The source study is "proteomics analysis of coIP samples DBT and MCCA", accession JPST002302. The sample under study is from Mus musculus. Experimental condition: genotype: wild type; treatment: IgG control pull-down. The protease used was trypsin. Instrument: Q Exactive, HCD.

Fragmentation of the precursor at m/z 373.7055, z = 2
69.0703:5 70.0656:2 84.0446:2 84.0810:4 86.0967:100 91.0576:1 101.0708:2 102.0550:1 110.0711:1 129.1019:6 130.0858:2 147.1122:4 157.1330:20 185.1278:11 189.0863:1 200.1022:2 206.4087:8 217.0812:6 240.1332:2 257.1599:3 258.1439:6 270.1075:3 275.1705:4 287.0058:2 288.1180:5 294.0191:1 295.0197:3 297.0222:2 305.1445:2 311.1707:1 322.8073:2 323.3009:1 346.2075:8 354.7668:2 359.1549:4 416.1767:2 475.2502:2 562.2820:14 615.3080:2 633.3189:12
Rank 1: IASEAQK, probability 95%
Calculated mass: 745.3970 Da; Matched intensity: 87%; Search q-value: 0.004; Residues whose order the peaks leave open: none
Identified fragments: 86.10 imm. L/I, 157.13 a2, 562.28 y5, 633.32 y6, 185.13 b2, 346.21 y3, 258.14 y2-NH3, 217.08 int SE, 129.10 y1-H2O, 288.12 int ASE, 84.08 imm. K-NH3, 275.17 y2, 359.15 int ASEA, 147.11 y1, 257.16 y2-H2O, 270.11 int ASE-H2O, 101.07 imm. Q, 200.10 int AQ, 84.04 imm. E-H2O, 615.31 y6-H2O, 475.25 y4, 130.09 y1-NH3, 416.18 int SEAQ, 189.09 int SE-CO, 102.06 imm. E